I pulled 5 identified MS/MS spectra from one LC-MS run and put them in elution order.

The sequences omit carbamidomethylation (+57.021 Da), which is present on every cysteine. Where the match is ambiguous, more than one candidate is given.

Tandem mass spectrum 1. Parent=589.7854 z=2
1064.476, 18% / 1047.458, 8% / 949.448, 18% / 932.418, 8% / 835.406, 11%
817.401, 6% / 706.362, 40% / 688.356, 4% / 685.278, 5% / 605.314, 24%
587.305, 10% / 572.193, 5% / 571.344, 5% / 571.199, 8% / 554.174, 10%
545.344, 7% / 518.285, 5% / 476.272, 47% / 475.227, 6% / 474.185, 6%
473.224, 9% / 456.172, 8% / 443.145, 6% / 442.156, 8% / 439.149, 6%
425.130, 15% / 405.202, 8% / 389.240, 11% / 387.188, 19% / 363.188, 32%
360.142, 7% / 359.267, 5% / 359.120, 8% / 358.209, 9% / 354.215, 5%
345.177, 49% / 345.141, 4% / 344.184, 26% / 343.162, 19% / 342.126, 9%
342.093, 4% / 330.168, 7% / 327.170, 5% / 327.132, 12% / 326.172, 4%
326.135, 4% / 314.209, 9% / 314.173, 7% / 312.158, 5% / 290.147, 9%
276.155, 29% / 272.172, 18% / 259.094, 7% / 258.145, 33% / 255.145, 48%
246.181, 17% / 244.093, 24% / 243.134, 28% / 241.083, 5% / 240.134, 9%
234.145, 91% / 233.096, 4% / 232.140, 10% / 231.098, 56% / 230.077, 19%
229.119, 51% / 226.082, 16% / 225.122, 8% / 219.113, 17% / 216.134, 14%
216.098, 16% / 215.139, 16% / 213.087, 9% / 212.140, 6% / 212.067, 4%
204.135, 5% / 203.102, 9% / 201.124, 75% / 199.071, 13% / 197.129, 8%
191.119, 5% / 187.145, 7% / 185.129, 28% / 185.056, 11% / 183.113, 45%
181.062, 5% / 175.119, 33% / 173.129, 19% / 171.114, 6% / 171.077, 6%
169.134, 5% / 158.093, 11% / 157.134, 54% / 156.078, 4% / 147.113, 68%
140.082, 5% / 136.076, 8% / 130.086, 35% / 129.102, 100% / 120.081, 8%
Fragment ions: 147.113 y(1); 234.145 y(2); 363.188 y(3); 476.272 y(4); 605.314 y(5); 706.362 y(6); 835.406 y(7); 949.448 y(8); 475.227 y(8)++; 1064.476 y(9); 229.119 b(2); 343.162 b(3); 129.102 y(1)-H2O; 130.086 y(1)-NH3; 216.134 y(2)-H2O; 345.177 y(3)-H2O; 587.305 y(5)-H2O; 688.356 y(6)-H2O; 817.401 y(7)-H2O; 932.418 y(8)-NH3; 1047.458 y(9)-NH3; 326.135 b(3)-NH3; 201.124 a(2); 312.158 int. LES-H2O; 326.172 int. TEL-H2O; 327.132 int. NET-H2O; 330.168 int. LES; 344.184 int. TEL; 345.141 int. NET; 359.120 int. DNE; 360.142 int. ETE; 473.224 int. ETEL; 474.185 int. NETE
First choice: LDNETELESK picked at isotope +1 (99%)
Calculated monoisotopic mass: 1176.5510 Da
Bond coverage: 9 of 9
Measured neutral mass: 1177.556 Da (M+1 peak)

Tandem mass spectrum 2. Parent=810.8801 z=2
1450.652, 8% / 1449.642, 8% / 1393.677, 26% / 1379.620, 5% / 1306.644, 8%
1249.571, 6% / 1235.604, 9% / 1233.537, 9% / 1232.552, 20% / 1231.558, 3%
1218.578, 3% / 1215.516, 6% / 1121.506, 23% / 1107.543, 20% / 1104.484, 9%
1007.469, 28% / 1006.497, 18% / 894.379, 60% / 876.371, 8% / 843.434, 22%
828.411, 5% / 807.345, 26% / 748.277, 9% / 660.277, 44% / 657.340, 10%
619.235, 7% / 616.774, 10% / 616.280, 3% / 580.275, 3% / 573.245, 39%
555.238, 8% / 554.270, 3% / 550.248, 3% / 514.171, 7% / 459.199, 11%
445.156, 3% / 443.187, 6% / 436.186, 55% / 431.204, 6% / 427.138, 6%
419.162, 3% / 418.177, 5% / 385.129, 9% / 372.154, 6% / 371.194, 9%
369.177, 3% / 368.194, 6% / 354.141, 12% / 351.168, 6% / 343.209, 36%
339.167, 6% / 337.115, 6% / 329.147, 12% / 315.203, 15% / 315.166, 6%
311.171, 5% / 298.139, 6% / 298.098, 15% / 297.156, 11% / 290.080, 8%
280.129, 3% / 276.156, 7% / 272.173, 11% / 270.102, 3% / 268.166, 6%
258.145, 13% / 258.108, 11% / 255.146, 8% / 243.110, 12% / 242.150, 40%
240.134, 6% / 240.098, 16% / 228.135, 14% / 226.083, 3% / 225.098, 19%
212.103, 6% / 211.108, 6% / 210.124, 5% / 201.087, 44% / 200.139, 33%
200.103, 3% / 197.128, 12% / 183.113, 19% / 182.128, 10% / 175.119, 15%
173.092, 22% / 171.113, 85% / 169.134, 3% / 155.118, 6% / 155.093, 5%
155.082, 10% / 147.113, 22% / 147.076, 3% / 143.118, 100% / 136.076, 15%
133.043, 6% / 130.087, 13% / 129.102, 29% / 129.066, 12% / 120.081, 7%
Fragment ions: 147.113 y(1); 276.156 y(2); 436.186 y(3); 573.245 y(4); 660.277 y(5); 807.345 y(6); 894.379 y(7); 1007.469 y(8); 1121.506 y(9); 1249.571 y(10); 1449.642 y(12); 171.113 b(2); 242.150 b(3); 371.194 b(4); 129.102 y(1)-H2O; 130.087 y(1)-NH3; 258.145 y(2)-H2O; 418.177 y(3)-H2O; 419.162 y(3)-NH3; 555.238 y(4)-H2O; 876.371 y(7)-H2O; 1104.484 y(9)-NH3; 1231.558 y(10)-H2O; 616.280 y(10)-H2O++; 616.774 y(10)-NH3++; 143.118 a(2); 173.092 int. AE-CO; 200.139 int. NL-CO; 201.087 int. AE; 225.098 int. SH; 228.135 int. NL; 240.098 int. EQ-H2O; 243.110 int. QN; 258.108 int. EQ; 270.102 int. HC-CO; 290.080 int. CE; 297.156 int. NLS-H2O; 298.098 int. HC; 315.166 int. NLS; 329.147 int. AEQ; 354.141 int. EQN-H2O; 372.154 int. EQN; 385.129 int. SHC; 427.138 int. HCE; 443.187 int. AEQN; 459.199 int. SFSH; 514.171 int. SHCE; 120.081 F immonium; 133.043 C(cam) immonium; 1232.552 y(10)-H2O isotope; 1450.652 y(12) isotope
First choice: GIAEQNLSFSHCEK picked at isotope +1 (99%)
Calculated monoisotopic mass: 1618.7410 Da
Bond coverage: 12 of 13
Measured neutral mass: 1619.746 Da (M+1 peak)

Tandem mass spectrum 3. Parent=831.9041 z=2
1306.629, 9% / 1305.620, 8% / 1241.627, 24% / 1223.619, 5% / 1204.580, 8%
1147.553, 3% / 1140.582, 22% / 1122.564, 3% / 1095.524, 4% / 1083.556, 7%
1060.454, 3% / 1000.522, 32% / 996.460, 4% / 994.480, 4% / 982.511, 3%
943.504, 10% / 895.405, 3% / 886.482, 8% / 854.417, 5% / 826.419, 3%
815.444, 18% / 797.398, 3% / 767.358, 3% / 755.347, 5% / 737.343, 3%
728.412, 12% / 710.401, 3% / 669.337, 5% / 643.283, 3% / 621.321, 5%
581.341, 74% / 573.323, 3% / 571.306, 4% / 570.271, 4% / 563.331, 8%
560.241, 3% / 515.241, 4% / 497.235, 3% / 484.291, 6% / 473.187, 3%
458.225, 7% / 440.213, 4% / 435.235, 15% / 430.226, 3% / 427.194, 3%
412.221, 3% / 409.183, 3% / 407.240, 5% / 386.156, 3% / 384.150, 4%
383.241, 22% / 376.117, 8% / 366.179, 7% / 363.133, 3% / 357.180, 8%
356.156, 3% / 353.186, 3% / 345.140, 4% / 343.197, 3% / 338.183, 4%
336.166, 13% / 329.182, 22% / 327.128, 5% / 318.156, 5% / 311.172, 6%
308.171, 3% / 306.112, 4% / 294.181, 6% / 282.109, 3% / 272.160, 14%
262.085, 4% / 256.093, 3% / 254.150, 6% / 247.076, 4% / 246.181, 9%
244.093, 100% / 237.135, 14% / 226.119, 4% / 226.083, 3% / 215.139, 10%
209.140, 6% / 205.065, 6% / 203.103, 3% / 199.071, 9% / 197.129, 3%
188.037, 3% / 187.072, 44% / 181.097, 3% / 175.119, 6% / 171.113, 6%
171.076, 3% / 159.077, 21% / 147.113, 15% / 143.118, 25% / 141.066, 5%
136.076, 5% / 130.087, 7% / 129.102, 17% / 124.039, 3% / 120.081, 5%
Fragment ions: 147.113 y(1); 246.181 y(2); 383.241 y(3); 484.291 y(4); 581.341 y(5); 728.412 y(6); 815.444 y(7); 886.482 y(8); 943.504 y(9); 1000.522 y(10); 1147.553 y(11); 1204.580 y(12); 1305.620 y(13); 187.072 b(2); 244.093 b(3); 357.180 b(4); 458.225 b(5); 515.241 b(6); 129.102 y(1)-H2O; 130.087 y(1)-NH3; 563.331 y(5)-H2O; 710.401 y(6)-H2O; 435.235 y(8)-NH3++; 982.511 y(10)-H2O; 1083.556 y(11)-CH4SO; 1140.582 y(12)-CH4SO; 1241.627 y(13)-CH4SO; 226.083 b(3)-H2O; 440.213 b(5)-H2O; 497.235 b(6)-H2O; 159.077 a(2); 329.182 a(4); 143.118 int. GI-CO; 171.113 int. GI; 197.129 int. IT-H2O; 205.065 int. GM(ox); 209.140 int. HV-CO; 215.139 int. IT; 237.135 int. HV; 254.150 int. GIT-H2O; 262.085 int. GM(ox)G; 272.160 int. GIT; 306.112 int. TGM(ox); 318.156 int. PTH-H2O; 336.166 int. PTH; 338.183 int. THV; 343.197 int. AGIT; 363.133 int. TGM(ox)G; 120.081 F immonium; 1306.629 y(13) isotope
First choice: DAGITGM(ox)GGASFPTHVK picked at isotope +1 (99%)
Calculated monoisotopic mass: 1660.7879 Da
Bond coverage: 15 of 16
Measured neutral mass: 1661.794 Da (M+1 peak)

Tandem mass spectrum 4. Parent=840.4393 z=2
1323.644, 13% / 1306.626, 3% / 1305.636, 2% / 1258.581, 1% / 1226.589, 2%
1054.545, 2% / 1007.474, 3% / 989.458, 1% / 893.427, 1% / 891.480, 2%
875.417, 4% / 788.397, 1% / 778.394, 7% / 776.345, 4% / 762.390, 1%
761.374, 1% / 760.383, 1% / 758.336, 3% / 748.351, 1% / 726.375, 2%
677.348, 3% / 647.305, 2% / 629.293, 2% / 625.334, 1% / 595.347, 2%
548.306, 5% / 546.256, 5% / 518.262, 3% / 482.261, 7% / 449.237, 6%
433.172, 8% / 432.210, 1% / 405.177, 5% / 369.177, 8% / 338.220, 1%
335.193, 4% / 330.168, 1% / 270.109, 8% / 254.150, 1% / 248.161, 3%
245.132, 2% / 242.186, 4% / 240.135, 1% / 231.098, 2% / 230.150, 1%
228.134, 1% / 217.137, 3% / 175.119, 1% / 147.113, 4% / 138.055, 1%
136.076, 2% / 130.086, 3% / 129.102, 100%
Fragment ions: 147.113 y(1); 248.161 y(2); 335.193 y(3); 449.237 y(4); 548.306 y(5); 677.348 y(6); 778.394 y(7); 891.480 y(8); 1054.545 y(9); 1226.589 y(11); 1323.644 y(12); 726.375 y(13)++; 228.134 b(3); 625.334 b(7); 788.397 b(8); 129.102 y(1)-H2O; 130.086 y(1)-NH3; 230.150 y(2)-H2O; 432.210 y(4)-NH3; 760.383 y(7)-H2O; 761.374 y(7)-NH3; 1305.636 y(12)-H2O; 1306.626 y(12)-NH3; 338.220 b(4)-H2O; 270.109 int. PGD; 330.168 int. TEV; 433.172 int. PGDY; 546.256 int. PGDYI; 647.305 int. PGDYIT; 136.076 Y immonium
First choice: GGIKPGDYITEVNSTK picked at isotope +1 (99%)
Calculated monoisotopic mass: 1677.8574 Da
Bond coverage: 12 of 15
Measured neutral mass: 1678.864 Da (M+1 peak)

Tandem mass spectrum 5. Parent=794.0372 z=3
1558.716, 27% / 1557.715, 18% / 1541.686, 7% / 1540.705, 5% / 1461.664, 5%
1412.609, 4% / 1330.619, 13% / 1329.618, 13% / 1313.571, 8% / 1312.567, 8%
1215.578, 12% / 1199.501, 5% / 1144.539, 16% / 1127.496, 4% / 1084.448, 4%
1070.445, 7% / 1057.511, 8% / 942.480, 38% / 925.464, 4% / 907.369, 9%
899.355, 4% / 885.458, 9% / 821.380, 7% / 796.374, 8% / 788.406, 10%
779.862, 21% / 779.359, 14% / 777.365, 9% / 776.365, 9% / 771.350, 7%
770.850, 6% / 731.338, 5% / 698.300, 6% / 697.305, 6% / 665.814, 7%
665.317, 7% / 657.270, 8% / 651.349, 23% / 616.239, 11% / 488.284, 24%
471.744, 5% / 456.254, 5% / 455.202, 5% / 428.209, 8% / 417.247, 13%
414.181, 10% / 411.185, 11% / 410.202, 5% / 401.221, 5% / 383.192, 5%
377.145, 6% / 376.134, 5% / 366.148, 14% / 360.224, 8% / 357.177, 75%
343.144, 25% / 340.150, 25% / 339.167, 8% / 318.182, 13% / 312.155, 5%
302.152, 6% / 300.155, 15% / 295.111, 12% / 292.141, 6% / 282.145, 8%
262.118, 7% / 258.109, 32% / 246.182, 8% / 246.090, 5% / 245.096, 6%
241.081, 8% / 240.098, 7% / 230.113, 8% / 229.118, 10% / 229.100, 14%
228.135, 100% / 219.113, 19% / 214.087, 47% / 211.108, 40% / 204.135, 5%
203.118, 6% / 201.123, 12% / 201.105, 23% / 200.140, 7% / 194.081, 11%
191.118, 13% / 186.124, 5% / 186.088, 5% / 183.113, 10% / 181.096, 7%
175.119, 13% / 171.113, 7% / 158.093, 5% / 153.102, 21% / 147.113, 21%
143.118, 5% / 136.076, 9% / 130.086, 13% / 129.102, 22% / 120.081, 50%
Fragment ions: 147.113 y(1); 246.182 y(2); 360.224 y(3); 488.284 y(5); 651.349 y(6); 788.406 y(7); 885.458 y(8); 942.480 y(9); 471.744 y(9)++; 1057.511 y(10); 1144.539 y(11); 1215.578 y(12); 1329.618 y(13); 665.317 y(13)++; 1557.715 y(15); 779.359 y(15)++; 228.135 b(2); 357.177 b(3); 821.380 b(7); 129.102 y(1)-H2O; 130.086 y(1)-NH3; 770.850 y(15)-NH3++; 211.108 b(2)-NH3; 339.167 b(3)-H2O; 340.150 b(3)-NH3; 200.140 a(2); 143.118 int. VA-CO; 158.093 int. NA-CO; 171.113 int. VA; 186.088 int. NA; 191.118 int. AF-CO; 201.105 int. PM-CO; 201.123 int. EV-CO; 219.113 int. AF; 229.100 int. PM; 229.118 int. EV; 230.113 int. QE-CO; 240.098 int. QE-H2O; 245.096 int. M(ox)P; 246.090 int. MN; 258.109 int. QE; 282.145 int. EVA-H2O; 292.141 int. GPH; 295.111 int. FM(ox); 300.155 int. EVA; 318.182 int. VAF; 343.144 int. PMN; 366.148 int. AFM(ox); 376.134 int. M(ox)PM; 414.181 int. PMNA; 455.202 int. GPHY; 616.239 int. PMNASD; 120.081 F immonium; 136.076 Y immonium; 665.814 y(13)++ isotope; 771.350 y(15)-NH3++ isotope; 779.862 y(15)++ isotope; 1330.619 y(13) isotope; 1558.716 y(15) isotope
First choice: VQEVAFM(ox)PMNASDGPHYGANVK picked at isotope +2 (98%)
Calculated monoisotopic mass: 2377.0831 Da
Bond coverage: 15 of 21
Measured neutral mass: 2379.090 Da (M+2 peak)

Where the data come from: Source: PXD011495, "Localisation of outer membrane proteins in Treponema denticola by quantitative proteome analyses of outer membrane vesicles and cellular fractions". In terms of species, the sample is from Treponema denticola ATCC 35405. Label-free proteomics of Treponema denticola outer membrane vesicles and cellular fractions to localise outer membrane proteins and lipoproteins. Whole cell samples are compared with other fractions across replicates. Recorded for this sample: strain: ATCC 35405. Digested with trypsin. MS2 spectra: HCD, acquired on Q Exactive.